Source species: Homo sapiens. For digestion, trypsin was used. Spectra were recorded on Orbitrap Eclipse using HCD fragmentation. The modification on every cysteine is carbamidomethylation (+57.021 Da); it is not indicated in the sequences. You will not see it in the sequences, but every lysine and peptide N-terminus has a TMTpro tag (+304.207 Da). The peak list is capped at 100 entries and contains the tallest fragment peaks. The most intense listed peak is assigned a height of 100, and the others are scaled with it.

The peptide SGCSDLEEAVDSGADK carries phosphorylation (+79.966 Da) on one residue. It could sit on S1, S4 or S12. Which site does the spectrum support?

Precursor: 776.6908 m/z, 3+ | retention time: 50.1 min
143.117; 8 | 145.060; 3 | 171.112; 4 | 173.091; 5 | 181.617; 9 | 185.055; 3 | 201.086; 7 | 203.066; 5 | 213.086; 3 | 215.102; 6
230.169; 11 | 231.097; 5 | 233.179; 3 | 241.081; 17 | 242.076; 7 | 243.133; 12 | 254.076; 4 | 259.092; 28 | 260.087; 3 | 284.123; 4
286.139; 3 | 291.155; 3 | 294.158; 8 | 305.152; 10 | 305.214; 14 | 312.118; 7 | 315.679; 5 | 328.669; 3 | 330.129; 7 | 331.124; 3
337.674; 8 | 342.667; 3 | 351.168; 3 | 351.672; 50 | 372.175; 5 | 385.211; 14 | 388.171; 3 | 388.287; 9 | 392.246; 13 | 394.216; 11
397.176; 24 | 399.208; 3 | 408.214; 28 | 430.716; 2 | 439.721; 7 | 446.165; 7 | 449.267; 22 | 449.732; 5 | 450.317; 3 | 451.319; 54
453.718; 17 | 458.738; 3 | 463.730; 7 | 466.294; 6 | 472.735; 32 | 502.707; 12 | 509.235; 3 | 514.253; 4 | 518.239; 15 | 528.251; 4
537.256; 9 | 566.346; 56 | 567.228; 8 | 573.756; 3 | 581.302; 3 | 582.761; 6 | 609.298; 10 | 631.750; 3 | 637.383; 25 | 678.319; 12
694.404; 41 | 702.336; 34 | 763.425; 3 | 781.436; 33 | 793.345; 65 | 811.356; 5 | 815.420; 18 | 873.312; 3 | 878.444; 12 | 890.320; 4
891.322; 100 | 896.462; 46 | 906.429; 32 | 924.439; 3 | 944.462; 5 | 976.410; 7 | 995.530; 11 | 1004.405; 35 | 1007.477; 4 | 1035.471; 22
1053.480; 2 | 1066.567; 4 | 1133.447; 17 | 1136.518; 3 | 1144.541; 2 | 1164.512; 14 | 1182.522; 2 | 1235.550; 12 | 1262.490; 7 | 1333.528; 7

There is a fit between b1 at 392.246, b2 at 449.267 and b3 at 609.298 and S4, and none between b1 at 392.246, b2 at 449.267 and b3 at 609.298 and S1. S4 fits b5 at 891.322, y6 at 896.462 and b6 at 1004.405; the alternative, S12, fails to. Answer: S4 (SGCS(+79.97)DLEEAVDSGADK).

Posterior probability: 99%
Annotated peaks: 143.117 internal-AV-28; 145.060 internal-SG; 171.112 internal-AV; 173.091 internal-EA-28; 185.055 internal-DS-18; 201.086 internal-EA; 203.066 internal-DS; 215.102 internal-VD; 231.097 internal-EE-28; 241.081 internal-EE-18; 242.076 internal-DSG-18; 243.133 internal-LE; 259.092 internal-EE; 260.087 internal-DSG; 286.139 internal-AVD; 305.214 cleaved tag; 312.118 internal-EEA-18; 330.129 internal-EEA; 331.124 internal-DSGA; 372.175 internal-LEE; 392.246 b1; 449.267 b2; 451.319 y1; 566.346 y2; 581.302 a3; 609.298 b3; 637.383 y3; 678.319 b4-98; 694.404 y4; 763.425 y5-18; 781.436 y5; 793.345 b5-98; 873.312 b5-18; 878.444 y6-18; 891.322 b5; 896.462 y6; 906.429 b6-98; 976.410 a6; 995.530 y7; 1004.405 b6; 1035.471 b7-98; 1066.567 y8; 1133.447 b7; 1164.512 b8-98; 1235.550 b9-98; 1262.490 b8; 1333.528 b9